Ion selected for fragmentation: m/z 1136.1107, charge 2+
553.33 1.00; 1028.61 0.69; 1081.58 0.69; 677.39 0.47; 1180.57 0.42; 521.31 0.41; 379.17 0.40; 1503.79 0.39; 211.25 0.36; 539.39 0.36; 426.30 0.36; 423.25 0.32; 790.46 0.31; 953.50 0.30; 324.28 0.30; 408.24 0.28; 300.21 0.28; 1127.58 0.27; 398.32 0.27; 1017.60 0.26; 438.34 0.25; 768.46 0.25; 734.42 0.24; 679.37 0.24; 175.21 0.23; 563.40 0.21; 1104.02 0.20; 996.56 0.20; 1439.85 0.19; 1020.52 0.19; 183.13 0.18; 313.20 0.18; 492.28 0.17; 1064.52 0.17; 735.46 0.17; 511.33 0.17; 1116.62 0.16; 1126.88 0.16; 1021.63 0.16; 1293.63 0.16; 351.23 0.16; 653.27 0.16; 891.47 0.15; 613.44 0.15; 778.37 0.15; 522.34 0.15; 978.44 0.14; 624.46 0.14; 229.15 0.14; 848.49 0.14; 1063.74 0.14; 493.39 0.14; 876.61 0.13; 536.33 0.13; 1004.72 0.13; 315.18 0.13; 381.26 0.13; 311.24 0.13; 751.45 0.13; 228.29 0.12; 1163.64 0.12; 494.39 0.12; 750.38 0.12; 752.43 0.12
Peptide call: GSAPLINDPLLVQYINALGM[Oxidation]R - 0.98
PTMs: oxidation on M20
Chemical formula: C101H167N27O30S
Theoretical neutral mass: 2270.2093 Da
Share of listed intensity explained: 51%
Cleavages seen: 16 of 20
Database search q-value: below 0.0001
Precursor neutral mass: 2270.207 Da
Order not fixed by the main ion series: G1-A3, P9-L10, G19-M20
Fragment annotation:
553.33 1.00 <none>; 1028.61 0.69 <y18(2+)>; 1081.58 0.69 <y9>; 677.39 0.47 <y6>; 1180.57 0.42 <y10>; 521.31 0.41 <b6-18>; 379.17 0.40 <y3>; 1503.79 0.39 <y13>; 211.25 0.36 <none>; 539.39 0.36 <b6>; 426.30 0.36 <b5>; 423.25 0.32 <none>; 790.46 0.31 <y7>; 953.50 0.30 <y8>; 324.28 0.30 <none>; 408.24 0.28 <b5-18>; 300.21 0.28 <none>; 1127.58 0.27 <none>; 398.32 0.27 <a5>; 1017.60 0.26 <none>; 438.34 0.25 <none>; 768.46 0.25 <b8>; 734.42 0.24 <none>; 679.37 0.24 <none>; 175.21 0.23 <y1>; 563.40 0.21 <y5>; 1104.02 0.20 <none>; 996.56 0.20 <none>; 1439.85 0.19 <none>; 1020.52 0.19 <none>; 183.13 0.18 <none>; 313.20 0.18 <b4>; 492.28 0.17 <y4>; 1064.52 0.17 <y9-17>; 735.46 0.17 <none>; 511.33 0.17 <a6>; 1116.62 0.16 <none>; 1126.88 0.16 <none>; 1021.63 0.16 <none>; 1293.63 0.16 <y11>; 351.23 0.16 <none>; 653.27 0.16 <b7>; 891.47 0.15 <none>; 613.44 0.15 <none>; 778.37 0.15 <none>; 522.34 0.15 <b6-18 13C>; 978.44 0.14 <b10>; 624.46 0.14 <none>; 229.15 0.14 <none>; 848.49 0.14 <b9-17>; 1063.74 0.14 <none>; 493.39 0.14 <none>; 876.61 0.13 <none>; 536.33 0.13 <none>; 1004.72 0.13 <none>; 315.18 0.13 <none>; 381.26 0.13 <none>; 311.24 0.13 <none>; 751.45 0.13 <b8-17>; 228.29 0.12 <none>; 1163.64 0.12 <y10-17>; 494.39 0.12 <none>; 750.38 0.12 <b8-18>; 752.43 0.12 <none>

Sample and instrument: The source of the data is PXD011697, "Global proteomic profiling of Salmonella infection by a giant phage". Cells pelleted, boiled in SDS buffer, separated on 12% SDS-PAGE, each lane cut into six slices, reduced (TCEP), alkylated (iodoacetamide), trypsin digested in gel; HPLC-ESI-MS/MS on Orbitrap Fusion Lumos. Sample details: organism: Salmonella enterica serovar Typhimurium; material: cells; medium: M9CA medium with glucose. The proteins underwent trypsin digestion. The mass spectrometer was Orbitrap Fusion Lumos. Fragment masses are of low resolution, good to about 0.5 m/z.